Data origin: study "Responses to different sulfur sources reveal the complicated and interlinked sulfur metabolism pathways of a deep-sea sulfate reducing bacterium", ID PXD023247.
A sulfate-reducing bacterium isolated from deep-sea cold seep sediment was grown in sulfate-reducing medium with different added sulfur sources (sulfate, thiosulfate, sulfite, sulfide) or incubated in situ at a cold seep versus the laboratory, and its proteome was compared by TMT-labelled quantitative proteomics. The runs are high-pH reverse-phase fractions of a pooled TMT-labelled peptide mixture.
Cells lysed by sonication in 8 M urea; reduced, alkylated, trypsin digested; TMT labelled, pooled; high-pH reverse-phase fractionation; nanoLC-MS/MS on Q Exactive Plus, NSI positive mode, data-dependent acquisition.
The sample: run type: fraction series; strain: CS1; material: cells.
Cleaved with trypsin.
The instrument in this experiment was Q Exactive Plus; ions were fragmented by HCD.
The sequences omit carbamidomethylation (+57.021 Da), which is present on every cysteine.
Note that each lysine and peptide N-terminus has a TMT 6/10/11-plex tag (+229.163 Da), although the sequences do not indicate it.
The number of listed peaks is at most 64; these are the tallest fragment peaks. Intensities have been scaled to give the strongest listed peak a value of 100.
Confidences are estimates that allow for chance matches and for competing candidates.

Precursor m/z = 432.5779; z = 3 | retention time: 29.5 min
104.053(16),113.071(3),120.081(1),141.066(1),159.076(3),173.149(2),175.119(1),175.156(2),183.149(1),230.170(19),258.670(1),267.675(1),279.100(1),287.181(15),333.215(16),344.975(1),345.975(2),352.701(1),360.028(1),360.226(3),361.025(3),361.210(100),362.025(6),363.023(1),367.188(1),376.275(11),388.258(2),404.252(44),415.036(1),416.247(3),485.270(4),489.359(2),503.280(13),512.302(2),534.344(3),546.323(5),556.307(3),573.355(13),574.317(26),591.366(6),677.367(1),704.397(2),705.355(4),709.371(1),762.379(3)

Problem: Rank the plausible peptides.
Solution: WSAMGTGK
P(correct): 99%

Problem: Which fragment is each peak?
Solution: 104.053 is imm. M, 230.170 is cleaved tag, 258.670 is y3-H2O²⁺, 267.675 is y3²⁺, 287.181 is y4-H2O²⁺, 352.701 is y5-H2O²⁺, 376.275 is y1, 388.258 is a1, 416.247 is b1, 485.270 is b2-H2O, 503.280 is b2, 534.344 is y3, 546.323 is a3, 556.307 is b3-H2O, 573.355 is y4-H2O, 574.317 is b3, 591.366 is y4, 677.367 is a4, 704.397 is y5-H2O, 705.355 is b4, 762.379 is b5

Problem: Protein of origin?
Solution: Tungsten ABC transporter substrate-binding protein (DQK91_04890, A0A6P1ZKL6), residues 59 to 66.